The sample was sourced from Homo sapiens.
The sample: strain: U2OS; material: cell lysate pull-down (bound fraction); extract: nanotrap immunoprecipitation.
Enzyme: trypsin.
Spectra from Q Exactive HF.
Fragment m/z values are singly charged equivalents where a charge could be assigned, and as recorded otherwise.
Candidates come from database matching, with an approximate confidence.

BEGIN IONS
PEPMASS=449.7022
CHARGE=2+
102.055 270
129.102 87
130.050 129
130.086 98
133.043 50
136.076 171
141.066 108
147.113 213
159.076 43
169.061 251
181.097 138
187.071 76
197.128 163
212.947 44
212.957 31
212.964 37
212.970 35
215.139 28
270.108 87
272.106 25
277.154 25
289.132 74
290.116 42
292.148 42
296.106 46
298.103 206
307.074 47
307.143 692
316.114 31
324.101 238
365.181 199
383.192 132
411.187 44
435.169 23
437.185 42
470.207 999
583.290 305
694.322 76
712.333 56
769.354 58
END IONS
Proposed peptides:
- EGEIYC[Carbamidomethyl]K (firm)
Precursor mass error: -0.4 ppm; Protein match: Cysteine and glycine-rich protein 2 (CSRP2, Q16527); Position in protein: 162-168
Matched peaks:
ion	m/z
y3	470.207
y2	307.143
y4	583.290
a1	102.055
b2-H2O	169.061
internal YC[Carbamidomethyl]	324.101
y1	147.113
b3-H2O	298.103
immonium Y	136.076
y1-NH3	130.086
y1-H2O	129.102
b2	187.071
y5-H2O	694.322
y2-H2O	289.132
y6	769.354
y5	712.333
immonium C(cam)	133.043
internal YC[Carbamidomethyl]-CO	296.106
b4-H2O	411.187
a2	159.076
internal IYC[Carbamidomethyl]	437.185
y4 2+	292.148
y2-NH3	290.116
b3	316.114
internal IY	277.154